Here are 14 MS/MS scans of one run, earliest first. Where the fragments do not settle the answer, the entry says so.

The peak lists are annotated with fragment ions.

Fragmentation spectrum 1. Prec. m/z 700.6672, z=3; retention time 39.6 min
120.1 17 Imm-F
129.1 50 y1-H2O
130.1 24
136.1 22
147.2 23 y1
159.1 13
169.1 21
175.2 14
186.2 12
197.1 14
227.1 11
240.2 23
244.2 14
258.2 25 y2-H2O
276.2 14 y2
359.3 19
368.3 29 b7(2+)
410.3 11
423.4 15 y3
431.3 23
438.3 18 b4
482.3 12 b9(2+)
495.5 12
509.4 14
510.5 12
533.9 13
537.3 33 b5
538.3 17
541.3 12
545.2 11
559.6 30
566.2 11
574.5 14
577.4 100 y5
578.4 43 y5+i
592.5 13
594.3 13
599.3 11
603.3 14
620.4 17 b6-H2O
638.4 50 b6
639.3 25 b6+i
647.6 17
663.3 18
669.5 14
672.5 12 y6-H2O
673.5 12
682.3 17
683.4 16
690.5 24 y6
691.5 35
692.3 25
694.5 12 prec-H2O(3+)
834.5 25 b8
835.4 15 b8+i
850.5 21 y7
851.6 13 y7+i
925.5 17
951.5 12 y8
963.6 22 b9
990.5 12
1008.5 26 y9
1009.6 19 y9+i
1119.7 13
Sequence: GDQHVTPVEQGTC(cam)LPGFEK with an M+1 precursor (high)
Molecular formula: C90H139N25O31S | Calculated mass: 2097.9790 Da | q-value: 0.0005 | Protein match: Macrophage mannose receptor 1-like (A0A913YKT3) | Species: Exaiptasia diaphana | Observed mass: 2098.980 Da (M+1 peak) | Order not fixed by the main ion series: G1-H4, P15-G16

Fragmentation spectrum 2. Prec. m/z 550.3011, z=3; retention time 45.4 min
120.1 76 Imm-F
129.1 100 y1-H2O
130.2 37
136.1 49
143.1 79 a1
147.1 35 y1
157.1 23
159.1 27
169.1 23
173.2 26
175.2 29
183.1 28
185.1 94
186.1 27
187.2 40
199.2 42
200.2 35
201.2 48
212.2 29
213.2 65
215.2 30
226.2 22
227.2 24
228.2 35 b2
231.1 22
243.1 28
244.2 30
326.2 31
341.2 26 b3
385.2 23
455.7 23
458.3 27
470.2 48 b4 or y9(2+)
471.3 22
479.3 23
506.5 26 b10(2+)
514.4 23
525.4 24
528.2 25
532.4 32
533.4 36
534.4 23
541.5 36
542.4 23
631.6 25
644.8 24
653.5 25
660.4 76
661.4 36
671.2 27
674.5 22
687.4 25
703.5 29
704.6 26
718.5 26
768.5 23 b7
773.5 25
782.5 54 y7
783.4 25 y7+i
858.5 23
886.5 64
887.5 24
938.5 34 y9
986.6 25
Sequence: (cam)-LGLEIQGVSGTDFKK (medium)
Observed mass: 1647.881 Da

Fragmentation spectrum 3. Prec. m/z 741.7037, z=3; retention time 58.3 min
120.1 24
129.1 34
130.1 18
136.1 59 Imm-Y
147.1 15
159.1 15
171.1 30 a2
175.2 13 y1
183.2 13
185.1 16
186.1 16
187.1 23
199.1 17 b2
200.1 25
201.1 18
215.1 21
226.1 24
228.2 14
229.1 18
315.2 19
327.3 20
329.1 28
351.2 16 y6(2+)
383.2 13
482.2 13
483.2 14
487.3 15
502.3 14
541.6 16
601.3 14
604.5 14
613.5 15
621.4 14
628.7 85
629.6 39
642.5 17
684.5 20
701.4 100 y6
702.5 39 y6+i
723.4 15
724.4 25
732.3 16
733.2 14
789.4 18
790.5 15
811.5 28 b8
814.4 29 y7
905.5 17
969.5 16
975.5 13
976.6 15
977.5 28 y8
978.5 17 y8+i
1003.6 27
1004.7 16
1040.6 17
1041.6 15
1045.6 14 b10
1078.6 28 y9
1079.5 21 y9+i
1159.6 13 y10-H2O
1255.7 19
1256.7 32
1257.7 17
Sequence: VVEESPGIYAVTYIPNEEGR with an M+1 precursor (fairly high)
Molecular formula: C99H152N24O34 | Calculated mass: 2221.0903 Da | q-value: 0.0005 | Protein match: Calponin-homology (CH) domain-containing protein (A0A913WYH0) | Species: Exaiptasia diaphana | Observed mass: 2222.089 Da (M+1 peak) | Order not fixed by the main ion series: E3-I8, Y9-A10, P15-G19

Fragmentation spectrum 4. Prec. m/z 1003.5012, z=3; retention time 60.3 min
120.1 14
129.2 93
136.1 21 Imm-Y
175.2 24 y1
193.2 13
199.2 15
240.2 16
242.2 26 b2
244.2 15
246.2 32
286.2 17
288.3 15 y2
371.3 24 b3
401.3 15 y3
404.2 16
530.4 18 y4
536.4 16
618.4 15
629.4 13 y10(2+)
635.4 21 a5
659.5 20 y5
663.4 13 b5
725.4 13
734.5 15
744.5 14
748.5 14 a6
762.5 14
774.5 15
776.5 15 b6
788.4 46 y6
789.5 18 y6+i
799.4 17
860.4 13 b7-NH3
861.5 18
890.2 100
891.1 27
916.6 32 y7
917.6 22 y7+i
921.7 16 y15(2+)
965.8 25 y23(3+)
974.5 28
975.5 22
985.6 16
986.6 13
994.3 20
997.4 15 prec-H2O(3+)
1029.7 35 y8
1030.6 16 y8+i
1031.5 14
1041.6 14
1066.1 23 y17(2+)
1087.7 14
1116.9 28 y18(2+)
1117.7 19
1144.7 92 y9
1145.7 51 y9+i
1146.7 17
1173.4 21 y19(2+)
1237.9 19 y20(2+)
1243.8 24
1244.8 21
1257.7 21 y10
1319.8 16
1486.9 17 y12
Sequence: IKEYELTC(cam)ENLQNDLDLKEEELIR with an M+1 precursor (fairly high)
Molecular formula: C129H211N33O47S | Calculated mass: 3006.4856 Da | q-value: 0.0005 | Protein match: Uncharacterized protein (A0A913XP83) | Species: Exaiptasia diaphana | Observed mass: 3007.482 Da (M+1 peak) | Order not fixed by the main ion series: C8-E9, N10-Q12, N13-D14

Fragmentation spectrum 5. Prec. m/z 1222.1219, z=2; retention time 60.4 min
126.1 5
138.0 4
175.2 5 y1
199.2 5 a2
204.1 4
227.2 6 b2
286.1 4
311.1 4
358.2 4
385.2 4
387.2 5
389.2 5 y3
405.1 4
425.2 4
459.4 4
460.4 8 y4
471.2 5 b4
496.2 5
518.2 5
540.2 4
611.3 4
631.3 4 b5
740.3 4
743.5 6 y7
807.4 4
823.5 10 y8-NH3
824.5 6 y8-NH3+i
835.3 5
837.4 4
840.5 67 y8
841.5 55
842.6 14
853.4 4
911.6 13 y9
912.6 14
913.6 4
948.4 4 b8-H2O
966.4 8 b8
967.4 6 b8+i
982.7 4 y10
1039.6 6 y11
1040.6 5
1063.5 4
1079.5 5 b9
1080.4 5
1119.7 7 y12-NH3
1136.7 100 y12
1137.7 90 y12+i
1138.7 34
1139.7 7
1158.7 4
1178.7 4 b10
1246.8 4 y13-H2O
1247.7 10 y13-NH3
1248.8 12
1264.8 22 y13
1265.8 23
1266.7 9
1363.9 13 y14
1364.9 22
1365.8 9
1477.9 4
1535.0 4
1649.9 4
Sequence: ILEDC(cam)YN(deam)GIVQPGAAPPSVATLR with an M+1 precursor (fairly high)
Molecular formula: C107H172N28O35S | Calculated mass: 2441.2261 Da | Observed mass: 2442.229 Da (M+1 peak) | Order not fixed by the main ion series: E3-D4, Y6-G8, P17-V19, T21-L22

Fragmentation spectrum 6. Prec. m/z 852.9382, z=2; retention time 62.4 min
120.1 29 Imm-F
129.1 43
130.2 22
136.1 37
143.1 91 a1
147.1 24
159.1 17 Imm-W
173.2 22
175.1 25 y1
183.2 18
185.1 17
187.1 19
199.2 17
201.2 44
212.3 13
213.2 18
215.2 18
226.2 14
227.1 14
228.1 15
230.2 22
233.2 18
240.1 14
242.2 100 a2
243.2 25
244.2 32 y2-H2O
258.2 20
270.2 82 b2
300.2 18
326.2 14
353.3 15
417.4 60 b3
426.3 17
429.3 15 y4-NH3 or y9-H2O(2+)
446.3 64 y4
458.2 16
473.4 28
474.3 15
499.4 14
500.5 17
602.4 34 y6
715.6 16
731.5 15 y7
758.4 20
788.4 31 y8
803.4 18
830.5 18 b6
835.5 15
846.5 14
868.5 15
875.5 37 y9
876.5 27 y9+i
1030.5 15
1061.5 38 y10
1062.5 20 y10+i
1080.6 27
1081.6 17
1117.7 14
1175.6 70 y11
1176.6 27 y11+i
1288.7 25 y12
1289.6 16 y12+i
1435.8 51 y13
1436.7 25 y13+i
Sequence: (cam)-IVFINWSGEGVPSSR (medium)
Observed mass: 1703.862 Da

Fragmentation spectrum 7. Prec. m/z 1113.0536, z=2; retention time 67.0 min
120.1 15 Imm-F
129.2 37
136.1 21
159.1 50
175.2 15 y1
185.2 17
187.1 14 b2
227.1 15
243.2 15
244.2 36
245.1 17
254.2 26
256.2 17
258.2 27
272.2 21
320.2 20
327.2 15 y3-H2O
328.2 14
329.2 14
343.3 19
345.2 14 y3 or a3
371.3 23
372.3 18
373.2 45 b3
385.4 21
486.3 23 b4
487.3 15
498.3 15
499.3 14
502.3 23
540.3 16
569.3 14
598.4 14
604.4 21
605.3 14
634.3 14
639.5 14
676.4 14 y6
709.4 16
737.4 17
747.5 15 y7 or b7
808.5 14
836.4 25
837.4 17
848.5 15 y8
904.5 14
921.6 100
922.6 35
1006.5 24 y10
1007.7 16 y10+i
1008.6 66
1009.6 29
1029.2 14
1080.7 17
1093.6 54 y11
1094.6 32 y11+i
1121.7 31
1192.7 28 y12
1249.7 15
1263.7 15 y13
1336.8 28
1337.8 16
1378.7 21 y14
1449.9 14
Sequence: DAWIFGGVDAVSGTTATTEVAR with an M+1 precursor (high)
Molecular formula: C97H150N26O34 | Calculated mass: 2223.0808 Da | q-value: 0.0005 | Protein match: Glutamate carboxypeptidase 2 (A0A913XHU1) | Species: Exaiptasia diaphana | Observed mass: 2224.093 Da (M+1 peak) | Order not fixed by the main ion series: D1-A2, F5-V8, G13-T14, T15-A16, T17-A21

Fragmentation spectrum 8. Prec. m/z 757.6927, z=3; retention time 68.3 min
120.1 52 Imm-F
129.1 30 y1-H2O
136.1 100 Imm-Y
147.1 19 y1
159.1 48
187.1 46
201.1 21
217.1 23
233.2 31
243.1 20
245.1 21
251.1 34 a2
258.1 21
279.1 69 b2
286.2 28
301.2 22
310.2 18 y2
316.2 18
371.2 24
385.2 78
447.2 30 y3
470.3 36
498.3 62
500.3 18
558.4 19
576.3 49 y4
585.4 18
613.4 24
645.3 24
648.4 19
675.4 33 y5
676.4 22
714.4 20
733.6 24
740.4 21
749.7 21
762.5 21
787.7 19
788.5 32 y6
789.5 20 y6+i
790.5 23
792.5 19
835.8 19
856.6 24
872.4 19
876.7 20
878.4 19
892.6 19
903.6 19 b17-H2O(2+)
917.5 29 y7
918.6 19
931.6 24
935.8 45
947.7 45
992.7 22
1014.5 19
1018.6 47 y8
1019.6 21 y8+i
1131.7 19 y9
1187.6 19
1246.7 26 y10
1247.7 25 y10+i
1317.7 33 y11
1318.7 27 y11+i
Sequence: YDVGGGEQFADLTELVEHYK with an M+1 precursor (high)
Molecular formula: C102H148N24O35 | Calculated mass: 2269.0539 Da | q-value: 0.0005 | Protein match: protein-tyrosine-phosphatase (A0A913X3Y5) | Species: Exaiptasia diaphana | Observed mass: 2270.056 Da (M+1 peak) | Order not fixed by the main ion series: Y1-D2, V3-F9

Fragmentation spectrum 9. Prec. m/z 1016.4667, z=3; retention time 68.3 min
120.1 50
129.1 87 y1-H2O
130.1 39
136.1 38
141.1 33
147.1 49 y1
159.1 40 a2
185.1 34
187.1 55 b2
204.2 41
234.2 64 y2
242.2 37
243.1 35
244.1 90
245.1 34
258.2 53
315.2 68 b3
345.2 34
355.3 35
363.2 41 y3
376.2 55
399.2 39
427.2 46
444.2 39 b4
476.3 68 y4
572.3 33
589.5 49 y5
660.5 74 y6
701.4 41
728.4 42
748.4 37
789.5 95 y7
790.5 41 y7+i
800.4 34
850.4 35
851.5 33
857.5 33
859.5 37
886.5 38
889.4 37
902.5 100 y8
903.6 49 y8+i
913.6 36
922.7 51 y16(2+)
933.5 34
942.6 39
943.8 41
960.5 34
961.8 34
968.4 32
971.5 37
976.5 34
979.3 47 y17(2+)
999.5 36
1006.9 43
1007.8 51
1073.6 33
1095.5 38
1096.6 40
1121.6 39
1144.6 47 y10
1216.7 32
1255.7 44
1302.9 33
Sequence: ADQEGDDEDDIKAQEDQELLEALIESK with an M+1 precursor (high)
Molecular formula: C125H200N32O56 | Calculated mass: 3045.3786 Da | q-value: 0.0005 | Protein match: Adenylate kinase 7 (A0A913WVY6) | Species: Exaiptasia diaphana | Observed mass: 3046.378 Da (M+1 peak) | Order not fixed by the main ion series: A1-D2, G5-D10, K12-Q17, E18-L19

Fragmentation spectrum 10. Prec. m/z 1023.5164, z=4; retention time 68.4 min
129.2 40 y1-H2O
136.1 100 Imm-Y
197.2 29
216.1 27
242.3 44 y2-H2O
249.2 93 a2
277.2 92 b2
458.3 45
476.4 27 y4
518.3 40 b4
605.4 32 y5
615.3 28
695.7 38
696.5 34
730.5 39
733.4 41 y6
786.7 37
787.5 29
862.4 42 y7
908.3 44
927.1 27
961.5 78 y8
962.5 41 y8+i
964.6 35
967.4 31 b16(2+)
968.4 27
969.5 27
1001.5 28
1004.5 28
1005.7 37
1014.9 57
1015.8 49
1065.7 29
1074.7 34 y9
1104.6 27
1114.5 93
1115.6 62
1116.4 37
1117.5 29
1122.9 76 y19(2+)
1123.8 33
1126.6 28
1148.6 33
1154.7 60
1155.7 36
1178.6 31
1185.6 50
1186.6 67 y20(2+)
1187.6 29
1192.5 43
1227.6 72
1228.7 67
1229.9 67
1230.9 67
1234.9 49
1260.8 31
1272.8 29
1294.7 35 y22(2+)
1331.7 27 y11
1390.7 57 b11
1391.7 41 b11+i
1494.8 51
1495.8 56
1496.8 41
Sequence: LYLQLDERDDEIQSQSQTINQLKEQIVEQEESLK with an M+1 precursor (high)
Molecular formula: C174H285N47O66 | Calculated mass: 4089.0390 Da | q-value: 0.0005 | Observed mass: 4090.036 Da (M+1 peak) | Order not fixed by the main ion series: L1-Y2, L3-Q4, L5-E11, Q13-S14, Q17-K23, E24-Q25, E31-K34

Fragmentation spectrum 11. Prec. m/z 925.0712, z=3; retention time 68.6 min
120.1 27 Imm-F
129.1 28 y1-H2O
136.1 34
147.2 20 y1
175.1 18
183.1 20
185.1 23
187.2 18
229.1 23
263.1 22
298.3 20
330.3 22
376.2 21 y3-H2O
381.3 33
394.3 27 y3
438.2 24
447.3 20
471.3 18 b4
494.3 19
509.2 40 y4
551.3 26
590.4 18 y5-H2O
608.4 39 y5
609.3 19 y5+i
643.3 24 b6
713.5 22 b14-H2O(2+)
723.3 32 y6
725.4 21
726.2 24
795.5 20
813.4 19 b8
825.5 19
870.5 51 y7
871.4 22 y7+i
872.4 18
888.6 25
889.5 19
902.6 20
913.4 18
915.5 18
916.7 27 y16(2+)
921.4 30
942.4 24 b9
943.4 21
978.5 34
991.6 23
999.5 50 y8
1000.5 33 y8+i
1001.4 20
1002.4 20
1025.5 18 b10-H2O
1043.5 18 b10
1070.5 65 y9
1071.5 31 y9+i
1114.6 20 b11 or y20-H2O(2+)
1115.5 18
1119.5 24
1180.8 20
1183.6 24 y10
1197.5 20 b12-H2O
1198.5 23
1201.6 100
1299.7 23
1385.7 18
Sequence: C(pyrocam)KAQGDGLETATIDM(ox)LAEFDVDC(cam)SK (medium)
Observed mass: 2772.192 Da

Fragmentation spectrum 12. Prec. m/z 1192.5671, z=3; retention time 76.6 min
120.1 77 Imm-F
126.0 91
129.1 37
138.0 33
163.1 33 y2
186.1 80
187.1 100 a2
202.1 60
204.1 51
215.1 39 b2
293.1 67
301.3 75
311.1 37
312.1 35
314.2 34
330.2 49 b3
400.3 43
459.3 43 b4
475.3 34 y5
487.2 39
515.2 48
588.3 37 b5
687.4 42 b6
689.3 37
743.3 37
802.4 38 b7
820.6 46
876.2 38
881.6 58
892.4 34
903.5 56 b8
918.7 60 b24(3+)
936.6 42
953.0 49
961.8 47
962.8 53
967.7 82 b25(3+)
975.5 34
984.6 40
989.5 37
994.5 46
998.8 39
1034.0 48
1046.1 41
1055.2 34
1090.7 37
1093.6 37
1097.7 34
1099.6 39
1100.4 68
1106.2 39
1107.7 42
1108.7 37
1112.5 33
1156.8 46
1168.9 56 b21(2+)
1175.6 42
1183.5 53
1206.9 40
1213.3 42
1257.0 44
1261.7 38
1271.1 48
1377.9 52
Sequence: LTDEEVDTLVHGLEDKQGQIDC(cam)EQFISNVVSG with an M+1 precursor (fairly high)
Molecular formula: C151H240N40O58S | Calculated mass: 3573.6781 Da | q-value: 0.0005 | Protein match: EF-hand domain-containing protein (A0A913YC10) | Species: Exaiptasia diaphana | Observed mass: 3574.679 Da (M+1 peak) | Order not fixed by the main ion series: L1-T2, L9-D21, C22-Q24, I26-S27, N28-V30, S31-G32

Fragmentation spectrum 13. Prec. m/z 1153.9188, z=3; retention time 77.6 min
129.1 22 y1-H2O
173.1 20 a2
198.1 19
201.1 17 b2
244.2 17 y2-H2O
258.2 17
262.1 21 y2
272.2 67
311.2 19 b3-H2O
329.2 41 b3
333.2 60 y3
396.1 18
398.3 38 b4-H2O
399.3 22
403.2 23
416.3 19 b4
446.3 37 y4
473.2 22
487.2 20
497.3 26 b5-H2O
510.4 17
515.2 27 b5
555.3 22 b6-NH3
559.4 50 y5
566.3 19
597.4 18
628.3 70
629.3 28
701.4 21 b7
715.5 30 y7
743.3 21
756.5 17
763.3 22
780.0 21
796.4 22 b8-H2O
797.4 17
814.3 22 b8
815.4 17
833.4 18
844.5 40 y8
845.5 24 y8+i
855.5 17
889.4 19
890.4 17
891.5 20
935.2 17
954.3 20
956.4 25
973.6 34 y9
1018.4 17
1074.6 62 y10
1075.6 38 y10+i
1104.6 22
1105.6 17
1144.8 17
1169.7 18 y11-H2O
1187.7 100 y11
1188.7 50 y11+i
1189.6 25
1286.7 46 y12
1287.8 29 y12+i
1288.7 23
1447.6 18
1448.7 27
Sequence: SIQSVGEIINTEQC(cam)QQENLVLTEEGVLIADK with an M+2 precursor (high)
Molecular formula: C146H245N39O55S | Calculated mass: 3456.7294 Da | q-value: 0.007 | Observed mass: 3458.735 Da (M+2 peak) | Order not fixed by the main ion series: S1-I2, G6-E7, I9-L19, G25-V26, D30-K31

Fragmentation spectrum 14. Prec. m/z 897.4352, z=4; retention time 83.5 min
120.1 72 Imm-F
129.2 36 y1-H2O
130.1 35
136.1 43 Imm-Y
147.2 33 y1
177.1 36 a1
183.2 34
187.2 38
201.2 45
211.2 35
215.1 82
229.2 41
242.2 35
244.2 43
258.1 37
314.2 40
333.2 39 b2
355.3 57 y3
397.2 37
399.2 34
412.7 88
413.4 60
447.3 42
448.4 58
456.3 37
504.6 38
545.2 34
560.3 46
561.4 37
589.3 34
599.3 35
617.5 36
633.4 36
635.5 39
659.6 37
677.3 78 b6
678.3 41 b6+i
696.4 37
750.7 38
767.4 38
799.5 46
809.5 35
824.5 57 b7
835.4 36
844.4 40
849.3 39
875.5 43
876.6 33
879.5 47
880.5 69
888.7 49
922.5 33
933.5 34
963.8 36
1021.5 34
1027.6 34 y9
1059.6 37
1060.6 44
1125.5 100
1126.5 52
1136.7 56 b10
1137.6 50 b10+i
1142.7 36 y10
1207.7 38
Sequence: (cam)-FQSSAVM(ox)ALQEASEAYLVGLFEDTNLC(cam)AIHAK (low)
Observed mass: 3585.712 Da

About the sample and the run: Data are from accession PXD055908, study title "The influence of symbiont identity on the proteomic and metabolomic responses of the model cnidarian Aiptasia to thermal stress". Sample: Exaiptasia diaphana. Sample details: material: host tissue fraction (symbionts removed). The enzyme used for digestion was trypsin. MS instrument: Orbitrap Fusion Lumos | fragmentation: HCD. Fragment tolerance: 0.5 m/z.